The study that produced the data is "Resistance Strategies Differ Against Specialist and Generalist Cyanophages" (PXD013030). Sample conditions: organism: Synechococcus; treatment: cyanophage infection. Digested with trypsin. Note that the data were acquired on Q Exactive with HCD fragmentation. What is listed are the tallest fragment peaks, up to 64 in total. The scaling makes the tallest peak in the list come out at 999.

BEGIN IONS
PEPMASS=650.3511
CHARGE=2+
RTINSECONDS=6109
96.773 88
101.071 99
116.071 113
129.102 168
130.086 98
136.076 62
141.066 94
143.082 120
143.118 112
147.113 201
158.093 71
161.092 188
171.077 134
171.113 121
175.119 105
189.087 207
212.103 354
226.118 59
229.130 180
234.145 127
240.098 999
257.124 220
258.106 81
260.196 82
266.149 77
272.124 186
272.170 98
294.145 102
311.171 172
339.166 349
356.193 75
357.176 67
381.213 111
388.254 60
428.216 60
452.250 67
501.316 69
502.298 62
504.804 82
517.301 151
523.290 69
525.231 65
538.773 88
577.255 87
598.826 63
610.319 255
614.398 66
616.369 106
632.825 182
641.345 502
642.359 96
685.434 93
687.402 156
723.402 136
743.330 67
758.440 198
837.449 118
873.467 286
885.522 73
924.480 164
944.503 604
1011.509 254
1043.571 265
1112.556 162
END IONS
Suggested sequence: [Carbamidomethyl]-QAVADAAVEQIK - tentative
Precursor neutral mass: 1298.688 Da
Explained peaks: 101.071 immonium Q; 129.102 y1-H2O+; 130.086 y1-NH3+; 143.082 int AA; 143.118 int AV-CO; 147.113 y1+; 158.093 a1+; 171.113 int AV; 229.130 a2+; 240.098 b2-NH3+; 257.124 b2+; 258.106 int EQ; 260.196 y2+; 339.166 b3-NH3+; 356.193 b3+; 357.176 int VEQ; 388.254 y3+; 428.216 int AVEQ; 517.301 y4+; 525.231 b5-NH3+; 616.369 y5+; 641.345 p-H2O++; 687.402 y6+; 758.440 y7+; 873.467 y8+; 944.503 y9+; 1043.571 y10+